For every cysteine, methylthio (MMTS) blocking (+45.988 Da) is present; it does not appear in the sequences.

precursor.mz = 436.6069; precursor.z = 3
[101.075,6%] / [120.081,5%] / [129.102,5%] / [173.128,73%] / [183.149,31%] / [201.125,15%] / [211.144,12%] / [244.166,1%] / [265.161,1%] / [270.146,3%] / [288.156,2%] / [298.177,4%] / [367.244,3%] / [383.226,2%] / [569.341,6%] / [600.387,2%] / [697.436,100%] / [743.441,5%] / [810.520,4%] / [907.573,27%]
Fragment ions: 600.39 -> y5, 697.44 -> y6 +P, 810.52 -> y7 +I, 907.57 -> y8 +P, 201.13 -> b2 +TV, 288.16 -> b3 +S, 129.10 -> y1-H2O, 270.15 -> b3-H2O, 383.23 -> b4-H2O, 173.13 -> a2, 183.15 -> int LP-CO, 211.14 -> int LP, 298.18 -> int SLP, 367.24 -> int PIR
Suggested sequence: TVSLPIPIRPSK (firm)
PTMs: none
Chemical formula: C60H106N16O16
Precursor mass error: +1.2 ppm
Share of listed intensity explained: 92%
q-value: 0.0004
Neutral mass: 1306.799 Da
Residues the ladder does not order: T1-V2, I8-K12

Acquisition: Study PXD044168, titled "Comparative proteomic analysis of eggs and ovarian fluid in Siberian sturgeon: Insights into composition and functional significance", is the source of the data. The biological material was derived from Acipenser baerii. Comparative proteomic study of eggs and ovarian fluid collected from the same five hormonally stimulated Siberian sturgeon females in the spawning season. The aim was to characterise the protein composition of both materials and identify differentially abundant proteins and their functions. Proteins were digested with trypsin. Source instrument: Orbitrap Exploris 480.